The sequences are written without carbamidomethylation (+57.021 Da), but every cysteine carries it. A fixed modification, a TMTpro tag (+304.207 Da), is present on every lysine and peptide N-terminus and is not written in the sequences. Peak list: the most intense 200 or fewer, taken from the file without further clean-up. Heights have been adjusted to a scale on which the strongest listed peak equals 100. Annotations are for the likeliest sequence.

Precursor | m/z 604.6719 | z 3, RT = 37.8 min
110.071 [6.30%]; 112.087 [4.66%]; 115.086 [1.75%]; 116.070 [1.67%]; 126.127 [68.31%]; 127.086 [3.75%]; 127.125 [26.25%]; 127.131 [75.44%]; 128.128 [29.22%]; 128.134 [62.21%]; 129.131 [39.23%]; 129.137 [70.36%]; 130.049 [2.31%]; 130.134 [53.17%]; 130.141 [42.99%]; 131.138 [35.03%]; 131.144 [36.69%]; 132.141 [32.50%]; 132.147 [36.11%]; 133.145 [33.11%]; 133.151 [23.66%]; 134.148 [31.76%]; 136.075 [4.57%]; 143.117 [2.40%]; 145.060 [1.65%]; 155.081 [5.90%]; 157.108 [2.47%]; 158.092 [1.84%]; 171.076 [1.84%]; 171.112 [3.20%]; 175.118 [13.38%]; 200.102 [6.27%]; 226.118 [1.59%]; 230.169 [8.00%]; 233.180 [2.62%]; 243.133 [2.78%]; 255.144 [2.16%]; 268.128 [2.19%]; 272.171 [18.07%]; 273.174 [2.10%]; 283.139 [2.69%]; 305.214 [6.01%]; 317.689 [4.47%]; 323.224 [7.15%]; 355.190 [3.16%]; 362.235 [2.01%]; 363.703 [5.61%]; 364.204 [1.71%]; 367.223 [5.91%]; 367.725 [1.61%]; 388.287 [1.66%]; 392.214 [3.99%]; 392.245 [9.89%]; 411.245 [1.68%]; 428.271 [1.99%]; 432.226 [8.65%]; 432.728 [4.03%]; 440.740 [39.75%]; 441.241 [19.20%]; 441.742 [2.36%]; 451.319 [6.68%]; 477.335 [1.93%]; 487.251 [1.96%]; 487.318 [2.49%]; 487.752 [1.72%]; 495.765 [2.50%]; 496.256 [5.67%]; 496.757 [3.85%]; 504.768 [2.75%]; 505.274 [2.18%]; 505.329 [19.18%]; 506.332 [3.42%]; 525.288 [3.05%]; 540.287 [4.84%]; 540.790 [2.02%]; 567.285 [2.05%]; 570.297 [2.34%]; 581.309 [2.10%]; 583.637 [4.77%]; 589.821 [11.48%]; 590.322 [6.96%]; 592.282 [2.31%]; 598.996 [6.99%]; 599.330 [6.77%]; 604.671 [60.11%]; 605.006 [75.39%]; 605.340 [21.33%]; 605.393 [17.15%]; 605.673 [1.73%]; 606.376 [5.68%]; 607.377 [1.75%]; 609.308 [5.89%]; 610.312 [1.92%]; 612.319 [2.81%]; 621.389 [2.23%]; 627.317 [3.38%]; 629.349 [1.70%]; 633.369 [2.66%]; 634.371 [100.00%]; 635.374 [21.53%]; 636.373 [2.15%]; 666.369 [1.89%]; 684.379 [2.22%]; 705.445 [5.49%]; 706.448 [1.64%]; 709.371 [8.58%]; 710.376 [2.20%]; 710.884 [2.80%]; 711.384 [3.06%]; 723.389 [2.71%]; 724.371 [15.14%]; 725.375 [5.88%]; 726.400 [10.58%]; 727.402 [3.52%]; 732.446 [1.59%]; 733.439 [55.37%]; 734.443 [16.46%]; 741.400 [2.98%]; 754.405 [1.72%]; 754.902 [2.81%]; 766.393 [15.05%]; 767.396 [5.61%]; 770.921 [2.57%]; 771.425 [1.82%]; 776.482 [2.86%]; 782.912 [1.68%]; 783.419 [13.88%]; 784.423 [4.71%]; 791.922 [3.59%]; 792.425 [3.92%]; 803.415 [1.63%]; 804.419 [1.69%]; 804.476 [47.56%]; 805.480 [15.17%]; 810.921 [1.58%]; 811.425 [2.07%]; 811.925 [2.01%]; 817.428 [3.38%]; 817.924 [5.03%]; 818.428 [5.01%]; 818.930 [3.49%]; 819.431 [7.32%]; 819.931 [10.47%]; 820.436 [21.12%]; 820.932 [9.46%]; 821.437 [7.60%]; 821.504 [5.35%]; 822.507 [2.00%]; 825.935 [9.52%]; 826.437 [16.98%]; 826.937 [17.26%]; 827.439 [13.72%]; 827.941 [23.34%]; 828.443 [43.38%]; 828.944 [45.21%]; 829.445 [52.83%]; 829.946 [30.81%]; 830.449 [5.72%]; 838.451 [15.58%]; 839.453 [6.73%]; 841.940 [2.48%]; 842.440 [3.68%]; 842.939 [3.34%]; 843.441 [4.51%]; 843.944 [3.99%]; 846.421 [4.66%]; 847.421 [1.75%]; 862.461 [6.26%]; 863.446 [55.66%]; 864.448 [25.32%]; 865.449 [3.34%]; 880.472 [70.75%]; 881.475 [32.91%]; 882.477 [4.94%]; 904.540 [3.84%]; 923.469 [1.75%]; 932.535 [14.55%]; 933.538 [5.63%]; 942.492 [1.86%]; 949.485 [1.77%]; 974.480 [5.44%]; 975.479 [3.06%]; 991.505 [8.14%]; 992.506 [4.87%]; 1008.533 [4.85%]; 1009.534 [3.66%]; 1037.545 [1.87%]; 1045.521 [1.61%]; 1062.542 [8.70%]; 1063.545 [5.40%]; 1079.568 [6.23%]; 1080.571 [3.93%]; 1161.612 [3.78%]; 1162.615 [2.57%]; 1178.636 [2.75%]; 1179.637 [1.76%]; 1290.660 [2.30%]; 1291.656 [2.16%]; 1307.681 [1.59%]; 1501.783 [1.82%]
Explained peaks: imm R-17 = 112.087, tag reporter = 126.127, PG-28 internal = 127.086, tag reporter = 127.125, tag reporter = 127.131, tag reporter = 128.128, tag reporter = 128.134, tag reporter = 129.131, tag reporter = 129.137, tag reporter = 130.134, tag reporter = 130.141, tag reporter = 131.138, tag reporter = 131.144, tag reporter = 132.141, tag reporter = 132.147, tag reporter = 133.145, tag reporter = 133.151, tag reporter = 134.148, VA-28 internal = 143.117, PG internal = 155.081, y1-18 = 157.108, y1-17 = 158.092, VA internal = 171.112, y1 = 175.118, AQ internal = 200.102, QP internal = 226.118, LE internal = 243.133, y2-17 = 255.144, y2 = 272.171, y2 M+1 = 273.174, QPG internal = 283.139, cleaved tag = 305.214, y6-17^2 = 355.190, y6^2 = 363.703, y6^2 M+1 = 364.204, y7^2 = 392.214, b1 = 392.245, y3-17 = 411.245, y3 = 428.271, y8-17^2 = 432.226, y8-17^2 M+1 = 432.728, y8^2 = 440.740, y8^2 M+1 = 441.241, y8^2 M+2 = 441.742, a2 = 477.335, b2-18 = 487.318, y9-18^2 = 495.765, y9-17^2 = 496.256, y9-17^2 M+1 = 496.757, y9^2 = 504.768, y9^2 M+1 = 505.274, b2 = 505.329, b2 M+1 = 506.332, y4-17 = 525.288, y10^2 = 540.287, y10^2 M+1 = 540.790, y11-17^2 = 581.309, y11^2 = 589.821, y11^2 M+1 = 590.322, precursor-17^3 = 598.996, precursor-17^3 M+1 = 599.330, precursor^3 = 604.671, precursor^3 M+1 = 605.006, precursor^3 M+2 = 605.340, precursor^3 M+3 = 605.673, a3 = 606.376, a3 M+1 = 607.377, PGPSNR internal = 609.308, PGPSNR internal M+1 = 610.312, y5-17 = 612.319, y5 = 629.349, b3 = 634.371, b3 M+1 = 635.374, b3 M+2 = 636.373, a4 = 705.445, a4 M+1 = 706.448, y6-17 = 709.371, y6-17 M+1 = 710.376, y13^2 = 710.884, y13^2 M+1 = 711.384, y6 = 726.400, y6 M+1 = 727.402, b4 = 733.439, b4 M+1 = 734.443, y7-17 = 766.393, y7-17 M+1 = 767.396, b12^2 = 770.921, b12^2 M+1 = 771.425, a5 = 776.482, y7 = 783.419, y7 M+1 = 784.423, b5 = 804.476, b5 M+1 = 805.480, y8-18 = 862.461, y8-17 = 863.446, y8-17 M+1 = 864.448, y8-17 M+2 = 865.449, y8 = 880.472, y8 M+1 = 881.475, y8 M+2 = 882.477, a6 = 904.540, b6 = 932.535, b6 M+1 = 933.538, y9-17 = 991.505, y9-17 M+1 = 992.506, y9 = 1008.533, y9 M+1 = 1009.534, y10-17 = 1062.542, y10-17 M+1 = 1063.545, y10 = 1079.568, y10 M+1 = 1080.571, y11-17 = 1161.612, y11-17 M+1 = 1162.615, y11 = 1178.636, y11 M+1 = 1179.637, y12-17 = 1290.660, y12-17 M+1 = 1291.656, y12 = 1307.681
Candidate: SLEVAQPGPSNRPR
ID confidence: 0.99
Molecular formula: C71[13C]7H131N23[15N]2O24
Monoisotopic mass: 1810.9974 Da
Matched intensity: 76%
Backbone bonds with an ion: 12 of 13
Protein's organism: Homo sapiens
Peptide ends: one end was not made by the enzyme
Order not fixed by the main ion series: S10-N11

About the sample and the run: The sample was sourced from Homo sapiens. The enzyme used for digestion was trypsin. Acquisition details: instrument Orbitrap Exploris 480, fragmentation HCD.